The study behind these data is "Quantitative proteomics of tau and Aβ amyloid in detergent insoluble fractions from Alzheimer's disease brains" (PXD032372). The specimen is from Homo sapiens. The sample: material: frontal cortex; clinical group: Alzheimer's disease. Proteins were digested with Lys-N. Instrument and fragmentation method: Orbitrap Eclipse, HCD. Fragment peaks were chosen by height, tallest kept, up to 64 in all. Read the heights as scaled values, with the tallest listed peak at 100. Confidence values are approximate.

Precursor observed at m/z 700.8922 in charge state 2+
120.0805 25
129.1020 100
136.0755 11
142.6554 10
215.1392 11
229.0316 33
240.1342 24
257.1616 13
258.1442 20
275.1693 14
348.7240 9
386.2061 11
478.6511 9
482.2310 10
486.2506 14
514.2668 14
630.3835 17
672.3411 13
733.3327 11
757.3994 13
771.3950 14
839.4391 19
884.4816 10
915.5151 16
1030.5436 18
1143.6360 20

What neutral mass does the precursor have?
1399.770 Da = 2 × (m/z − 1.00728).

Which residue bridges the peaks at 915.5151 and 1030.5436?
Spacing 115.0285 -> aspartate (D), residue mass 115.0269.

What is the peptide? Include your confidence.
KEIDWVLLEQK - 99%

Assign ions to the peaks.
y1-H2O 129.1020 | b2-H2O 240.1342 | b2 258.1442 | y2 275.1693 | b6^2 386.2061 | b4 486.2506 | y5 630.3835 | b5 672.3411 | b6 771.3950 | b7 884.4816 | y7 915.5151 | y8 1030.5436 | y9 1143.6360